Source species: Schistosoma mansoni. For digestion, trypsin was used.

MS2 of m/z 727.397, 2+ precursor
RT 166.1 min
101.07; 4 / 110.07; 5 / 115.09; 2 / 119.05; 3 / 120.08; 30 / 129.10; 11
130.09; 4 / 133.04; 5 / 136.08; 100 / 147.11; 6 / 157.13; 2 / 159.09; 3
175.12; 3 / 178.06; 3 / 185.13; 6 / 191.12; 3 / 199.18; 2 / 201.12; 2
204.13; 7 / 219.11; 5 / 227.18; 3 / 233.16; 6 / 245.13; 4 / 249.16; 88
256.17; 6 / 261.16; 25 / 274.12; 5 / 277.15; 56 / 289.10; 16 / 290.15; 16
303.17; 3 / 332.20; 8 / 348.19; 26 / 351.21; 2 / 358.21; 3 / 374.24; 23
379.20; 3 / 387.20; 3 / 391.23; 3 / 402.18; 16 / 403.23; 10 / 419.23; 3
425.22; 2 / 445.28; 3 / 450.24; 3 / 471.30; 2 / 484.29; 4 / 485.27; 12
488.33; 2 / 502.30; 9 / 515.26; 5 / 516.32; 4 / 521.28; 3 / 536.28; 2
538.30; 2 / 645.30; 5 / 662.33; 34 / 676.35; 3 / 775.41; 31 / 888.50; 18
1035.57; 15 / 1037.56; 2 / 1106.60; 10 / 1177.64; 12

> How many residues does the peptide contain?
Residues: 13.

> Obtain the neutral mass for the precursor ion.
A neutral mass of 1452.779 Da follows from (m/z − 1.00728) × 2.

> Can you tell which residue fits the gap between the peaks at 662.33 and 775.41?
The spacing of 113.08 matches leucine or isoleucine (L/I), whose residue mass is 113.08.

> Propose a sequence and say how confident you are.
YLAAFLLC[+57.0215]QLGGK
Confidence: 99%

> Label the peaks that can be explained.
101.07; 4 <?> / 110.07; 5 <?> / 115.09; 2 <?> / 119.05; 3 <?> / 120.08; 30 <imm. F> / 129.10; 11 <y1-H2O>
130.09; 4 <y1-NH3> / 133.04; 5 <imm. C(cam)> / 136.08; 100 <imm. Y> / 147.11; 6 <y1> / 157.13; 2 <internal LA-CO> / 159.09; 3 <?>
175.12; 3 <?> / 178.06; 3 <?> / 185.13; 6 <internal LA> / 191.12; 3 <internal AF-CO> / 199.18; 2 <internal LL-CO> / 201.12; 2 <?>
204.13; 7 <y2> / 219.11; 5 <internal AF> / 227.18; 3 <internal LL> / 233.16; 6 <?> / 245.13; 4 <?> / 249.16; 88 <a2>
256.17; 6 <internal LAA> / 261.16; 25 <y3> / 274.12; 5 <internal LC[+57.0215]> / 277.15; 56 <b2> / 289.10; 16 <internal C[+57.0215]Q> / 290.15; 16 <internal AAF>
303.17; 3 <?> / 332.20; 8 <internal AFL> / 348.19; 26 <b3> / 351.21; 2 <?> / 358.21; 3 <?> / 374.24; 23 <y4>
379.20; 3 <?> / 387.20; 3 <internal LLC[+57.0215]> / 391.23; 3 <a4> / 402.18; 16 <internal LC[+57.0215]Q> / 403.23; 10 <internal LAAF> / 419.23; 3 <b4>
425.22; 2 <?> / 445.28; 3 <internal AFLL> / 450.24; 3 <?> / 471.30; 2 <?> / 484.29; 4 <?> / 485.27; 12 <y5-NH3>
488.33; 2 <?> / 502.30; 9 <y5> / 515.26; 5 <internal LLC[+57.0215]Q> / 516.32; 4 <?> / 521.28; 3 <?> / 536.28; 2 <?>
538.30; 2 <?> / 645.30; 5 <y6-NH3> / 662.33; 34 <y6> / 676.35; 3 <?> / 775.41; 31 <y7> / 888.50; 18 <y8>
1035.57; 15 <y9> / 1037.56; 2 <?> / 1106.60; 10 <y10> / 1177.64; 12 <y11>

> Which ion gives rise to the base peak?
The annotation at m/z 136.08 is imm. Y, which stands for the immonium ion of tyrosine.